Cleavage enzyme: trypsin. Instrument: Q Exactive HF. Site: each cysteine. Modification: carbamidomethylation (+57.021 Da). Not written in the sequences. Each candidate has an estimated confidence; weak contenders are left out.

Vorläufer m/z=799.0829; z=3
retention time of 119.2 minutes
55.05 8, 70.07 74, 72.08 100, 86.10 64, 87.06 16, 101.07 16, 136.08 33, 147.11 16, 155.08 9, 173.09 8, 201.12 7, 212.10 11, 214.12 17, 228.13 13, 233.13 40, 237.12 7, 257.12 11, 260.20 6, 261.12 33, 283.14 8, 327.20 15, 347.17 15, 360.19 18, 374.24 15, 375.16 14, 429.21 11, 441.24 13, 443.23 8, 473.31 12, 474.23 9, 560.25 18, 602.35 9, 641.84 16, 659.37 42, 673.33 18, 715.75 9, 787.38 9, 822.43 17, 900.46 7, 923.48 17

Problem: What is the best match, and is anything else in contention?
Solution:
* ATQQMLNLVNPYVTYGEVNLK | very high, 99%

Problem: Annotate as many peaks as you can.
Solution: imm V (72.08), imm P (70.07), imm L/I (86.10), y6 (659.37), int. PY-CO (233.13), imm Y (136.08), int. PY (261.12), int. PYV (360.19), b6 (673.33), b5 (560.25), y7 (822.43), int. VN (214.12), y8 (923.48), y11^2 (641.84), imm Q (101.07), y1 (147.11), imm N (87.06), y3 (374.24), int. NLV (327.20), int. NPY (375.16), int. LN (228.13), int. NLVN (441.24), y4 (473.31), int. QQ (257.12), b4 (429.21), int. NP (212.10), y5 (602.35), int. VNPY (474.23), b2-H2O (155.08), b7 (787.38), b2 (173.09), b3-H2O (283.14), int. VT (201.12), b8 (900.46), y2 (260.20)

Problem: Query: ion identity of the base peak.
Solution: m/z 72.08 = imm V; the immonium ion of valine.